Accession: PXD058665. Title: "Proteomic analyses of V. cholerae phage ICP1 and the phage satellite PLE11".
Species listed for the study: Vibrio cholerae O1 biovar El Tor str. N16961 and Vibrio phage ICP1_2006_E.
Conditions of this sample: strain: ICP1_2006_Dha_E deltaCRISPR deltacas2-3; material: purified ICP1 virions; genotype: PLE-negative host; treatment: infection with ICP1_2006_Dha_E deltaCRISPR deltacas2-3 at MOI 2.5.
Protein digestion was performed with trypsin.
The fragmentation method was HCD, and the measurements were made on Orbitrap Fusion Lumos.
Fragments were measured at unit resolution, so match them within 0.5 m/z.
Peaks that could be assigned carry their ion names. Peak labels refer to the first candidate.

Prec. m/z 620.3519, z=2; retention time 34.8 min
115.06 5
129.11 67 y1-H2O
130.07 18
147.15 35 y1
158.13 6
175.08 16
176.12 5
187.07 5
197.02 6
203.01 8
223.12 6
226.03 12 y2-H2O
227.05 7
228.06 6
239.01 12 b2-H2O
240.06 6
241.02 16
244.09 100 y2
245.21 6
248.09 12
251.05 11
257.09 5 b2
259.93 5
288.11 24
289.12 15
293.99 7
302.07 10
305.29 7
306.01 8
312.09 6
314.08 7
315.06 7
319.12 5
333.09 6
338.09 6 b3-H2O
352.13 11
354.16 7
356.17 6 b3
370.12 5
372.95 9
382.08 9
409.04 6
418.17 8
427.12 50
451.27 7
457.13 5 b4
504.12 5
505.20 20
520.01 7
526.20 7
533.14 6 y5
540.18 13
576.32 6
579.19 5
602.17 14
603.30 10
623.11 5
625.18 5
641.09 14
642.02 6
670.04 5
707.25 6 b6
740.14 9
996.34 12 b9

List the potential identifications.
KKVTLHCADPK
Certainty: 99%

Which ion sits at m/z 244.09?
The signal at m/z 244.09 is annotated y2: the last 2 residues (PK), charge 1+.

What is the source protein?
Uncharacterized protein ORF123 (ORF123, F1D1E6, Vibrio phage), residues 7 to 17.

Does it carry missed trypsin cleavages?
n = 2; after K1 and K2.

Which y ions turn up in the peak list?
y1, y2 and y5.